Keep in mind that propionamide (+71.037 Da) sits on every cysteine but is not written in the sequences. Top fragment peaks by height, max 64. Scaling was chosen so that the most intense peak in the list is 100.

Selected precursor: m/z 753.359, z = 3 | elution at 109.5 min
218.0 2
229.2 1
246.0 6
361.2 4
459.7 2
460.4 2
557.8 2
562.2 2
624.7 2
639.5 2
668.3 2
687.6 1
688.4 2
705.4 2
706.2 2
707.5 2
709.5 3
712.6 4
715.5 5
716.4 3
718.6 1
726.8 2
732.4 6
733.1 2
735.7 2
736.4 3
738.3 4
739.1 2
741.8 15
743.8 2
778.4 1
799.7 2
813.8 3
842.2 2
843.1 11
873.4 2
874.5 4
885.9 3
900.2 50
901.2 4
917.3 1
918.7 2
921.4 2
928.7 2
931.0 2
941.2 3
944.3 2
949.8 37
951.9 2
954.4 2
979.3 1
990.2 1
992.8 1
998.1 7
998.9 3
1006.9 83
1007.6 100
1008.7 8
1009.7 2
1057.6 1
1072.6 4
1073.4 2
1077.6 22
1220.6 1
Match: NMDVDGYEAIQLAYGDVKEK
Probability correct: 90%
Mods: none
Explained intensity: 44%
Cleavages seen: 6 of 19
Protein match: Large ribosomal subunit protein uL3 (rplC, A0A4P9C888)
Protein's organism: Eubacterium maltosivorans
Measured neutral mass: 2257.055 Da
Ion assignments: y13^2 732.4, y14^2 813.8, y16^2 900.2, y17^2 949.8, y18^2 1006.9, y19^2 1072.6, y19^3 715.5, b2 246.0, b3 361.2, y18-H2O^2 998.1

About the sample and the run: The biological source of the sample is Eubacterium maltosivorans. The peptides result from digestion with trypsin. Fragmentation: CID; instrument: LTQ Orbitrap. Low-resolution MS/MS; allow 0.5 m/z on fragment masses.